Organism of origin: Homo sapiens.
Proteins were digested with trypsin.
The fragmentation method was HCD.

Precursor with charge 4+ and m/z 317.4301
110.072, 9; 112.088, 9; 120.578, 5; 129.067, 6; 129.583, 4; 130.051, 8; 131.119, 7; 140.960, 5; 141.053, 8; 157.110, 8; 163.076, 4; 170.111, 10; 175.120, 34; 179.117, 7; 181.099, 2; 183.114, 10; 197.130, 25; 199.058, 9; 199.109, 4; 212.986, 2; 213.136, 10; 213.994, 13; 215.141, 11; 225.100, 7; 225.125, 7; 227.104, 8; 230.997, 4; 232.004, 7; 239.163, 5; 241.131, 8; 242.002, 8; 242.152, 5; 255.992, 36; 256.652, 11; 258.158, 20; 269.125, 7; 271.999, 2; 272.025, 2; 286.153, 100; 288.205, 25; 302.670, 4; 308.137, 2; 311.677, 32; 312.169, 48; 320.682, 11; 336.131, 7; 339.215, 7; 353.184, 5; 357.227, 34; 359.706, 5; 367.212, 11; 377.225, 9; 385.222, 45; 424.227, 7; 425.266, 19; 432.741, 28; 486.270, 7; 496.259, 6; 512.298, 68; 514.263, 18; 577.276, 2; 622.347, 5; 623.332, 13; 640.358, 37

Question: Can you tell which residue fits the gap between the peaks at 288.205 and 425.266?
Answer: Peak-to-peak difference 137.061; matches histidine (H), residue mass 137.059.

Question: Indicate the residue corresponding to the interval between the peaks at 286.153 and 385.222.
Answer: Gap: 99.069 | Match: valine (V) | Residue mass: 99.068

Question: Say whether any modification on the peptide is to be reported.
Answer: No reportable modification.

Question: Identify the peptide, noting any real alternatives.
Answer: REVEIQSHLR, high, 99%

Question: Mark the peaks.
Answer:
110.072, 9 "H immonium"; 112.088, 9 "R-NH3 immonium"; 120.578, 5 "unassigned"; 129.067, 6 "unassigned"; 129.583, 4 "unassigned"; 130.051, 8 "unassigned"; 131.119, 7 "unassigned"; 140.960, 5 "unassigned"; 141.053, 8 "unassigned"; 157.110, 8 "y1-H2O"; 163.076, 4 "unassigned"; 170.111, 10 "unassigned"; 175.120, 34 "y1"; 179.117, 7 "unassigned"; 181.099, 2 "unassigned"; 183.114, 10 "unassigned"; 197.130, 25 "unassigned"; 199.058, 9 "unassigned"; 199.109, 4 "unassigned"; 212.986, 2 "unassigned"; 213.136, 10 "y3++"; 213.994, 13 "unassigned"; 215.141, 11 "unassigned"; 225.100, 7 "int(SH)"; 225.125, 7 "unassigned"; 227.104, 8 "unassigned"; 230.997, 4 "unassigned"; 232.004, 7 "unassigned"; 239.163, 5 "unassigned"; 241.131, 8 "unassigned"; 242.002, 8 "unassigned"; 242.152, 5 "int(IQ)"; 255.992, 36 "unassigned"; 256.652, 11 "y4++"; 258.158, 20 "a2"; 269.125, 7 "b2-NH3"; 271.999, 2 "unassigned"; 272.025, 2 "unassigned"; 286.153, 100 "b2"; 288.205, 25 "y2"; 302.670, 4 "unassigned"; 308.137, 2 "unassigned"; 311.677, 32 "y5-H2O++"; 312.169, 48 "y5-NH3++"; 320.682, 11 "y5++"; 336.131, 7 "unassigned"; 339.215, 7 "unassigned"; 353.184, 5 "unassigned"; 357.227, 34 "a3"; 359.706, 5 "unassigned"; 367.212, 11 "b3-H2O"; 377.225, 9 "y6++"; 385.222, 45 "b3"; 424.227, 7 "unassigned"; 425.266, 19 "y3"; 432.741, 28 "y7-H2O++"; 486.270, 7 "a4"; 496.259, 6 "b4-H2O"; 512.298, 68 "y4"; 514.263, 18 "b4"; 577.276, 2 "unassigned"; 622.347, 5 "y5-H2O"; 623.332, 13 "y5-NH3"; 640.358, 37 "y5"

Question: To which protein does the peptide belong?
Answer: Aurora kinase A (AURKA, O14965), residues 180 to 189.

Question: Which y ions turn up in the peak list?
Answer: y1, y2, y3, y4, y5 and y6.

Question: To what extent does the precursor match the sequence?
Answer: Computed m/z 317.4283, giving +5.7 ppm error.

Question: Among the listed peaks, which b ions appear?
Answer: b2, b3 and b4.